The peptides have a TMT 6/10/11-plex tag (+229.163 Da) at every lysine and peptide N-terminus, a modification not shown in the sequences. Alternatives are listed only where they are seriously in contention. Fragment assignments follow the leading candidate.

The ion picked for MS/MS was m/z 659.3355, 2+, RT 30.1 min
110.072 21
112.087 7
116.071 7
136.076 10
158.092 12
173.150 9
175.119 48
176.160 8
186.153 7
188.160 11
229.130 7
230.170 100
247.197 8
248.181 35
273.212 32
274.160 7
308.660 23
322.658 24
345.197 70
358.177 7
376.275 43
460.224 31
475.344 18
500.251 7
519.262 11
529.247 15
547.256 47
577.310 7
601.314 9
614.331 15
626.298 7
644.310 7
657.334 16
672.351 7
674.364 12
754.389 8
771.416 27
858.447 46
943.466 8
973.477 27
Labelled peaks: 112.09 = immonium R-NH3, 136.08 = immonium Y, 158.09 = y1-NH3, 175.12 = y1, 229.13 = y2-NH3, 230.17 = cleaved tag, 345.20 = b1, 358.18 = int(PPY), 460.22 = b2, 500.25 = int(PPYAA), 519.26 = a3, 529.25 = b3-H2O, 547.26 = b3, 577.31 = y5, 626.30 = b4-H2O, 644.31 = b4, 657.33 = y6-NH3, 674.36 = y6, 754.39 = y7-NH3, 771.42 = y7, 858.45 = y8, 973.48 = y9
Possible sequences:
1. N(deam)DSPPPYAAR [very high, 99%]
PTMs: deamidation on N1 | Chemical formula: C55[13C]4H89N14[15N]O19 | Share of listed intensity explained: 65% | Cleavages seen: 6 of 9 | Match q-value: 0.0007 | Organism: Pisum sativum

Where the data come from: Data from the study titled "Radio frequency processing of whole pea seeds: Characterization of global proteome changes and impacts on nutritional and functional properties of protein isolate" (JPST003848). Species sampled: Lathyrus oleraceus subsp. oleraceus. Conditions of this sample: material: seed protein isolate. Digestion of the proteins employed trypsin. Precursors were fragmented using HCD; instrument: Q Exactive.